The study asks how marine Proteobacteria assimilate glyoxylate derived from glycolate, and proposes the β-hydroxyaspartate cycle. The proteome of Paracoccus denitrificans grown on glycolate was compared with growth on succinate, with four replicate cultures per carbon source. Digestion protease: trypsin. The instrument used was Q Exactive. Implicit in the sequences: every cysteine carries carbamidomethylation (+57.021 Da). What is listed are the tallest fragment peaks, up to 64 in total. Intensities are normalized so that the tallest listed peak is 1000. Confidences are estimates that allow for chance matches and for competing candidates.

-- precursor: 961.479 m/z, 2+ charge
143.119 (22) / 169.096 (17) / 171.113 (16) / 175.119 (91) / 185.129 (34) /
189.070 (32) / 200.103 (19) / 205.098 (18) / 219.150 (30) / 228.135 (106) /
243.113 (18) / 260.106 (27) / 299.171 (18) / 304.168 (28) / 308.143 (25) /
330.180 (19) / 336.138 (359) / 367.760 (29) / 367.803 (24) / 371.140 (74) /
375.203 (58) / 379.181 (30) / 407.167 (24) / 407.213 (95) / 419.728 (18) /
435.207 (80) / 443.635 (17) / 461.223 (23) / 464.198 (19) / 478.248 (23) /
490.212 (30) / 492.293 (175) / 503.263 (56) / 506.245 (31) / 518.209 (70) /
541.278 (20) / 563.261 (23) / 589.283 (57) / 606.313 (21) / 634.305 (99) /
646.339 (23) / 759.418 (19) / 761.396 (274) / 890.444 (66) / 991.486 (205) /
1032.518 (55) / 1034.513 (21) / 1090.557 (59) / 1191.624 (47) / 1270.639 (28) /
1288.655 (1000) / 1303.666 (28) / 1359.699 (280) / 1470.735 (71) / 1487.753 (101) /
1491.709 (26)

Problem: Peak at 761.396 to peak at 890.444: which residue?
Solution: Spacing 129.048 -> glutamate (E), residue mass 129.043.

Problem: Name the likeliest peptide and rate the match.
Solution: MGFVQAPTVTEPGDFAVR
Chance of being right: 0.99

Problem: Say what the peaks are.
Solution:
  1288.655 y12
  336.138 b3
  1359.699 y13
  761.396 y7
  991.486 y9
  492.293 y4
  228.135 internal VQ
  1487.753 y14
  634.305 b6
  407.213 a4
  175.119 y1
  435.207 b4
  1470.735 y14-NH3
  890.444 y8
  1090.557 y10
  375.203 internal FVQ
  1032.518 b10
  189.070 b2
  1270.639 y12-H2O
  304.168 internal GFV
  308.143 a3
  646.339 y6-H2O
  563.261 b5
  143.119 internal AV-CO
  606.313 a6
  200.103 internal QA
  299.171 internal VQA
  205.098 internal GF
  169.096 internal AP
  171.113 internal AV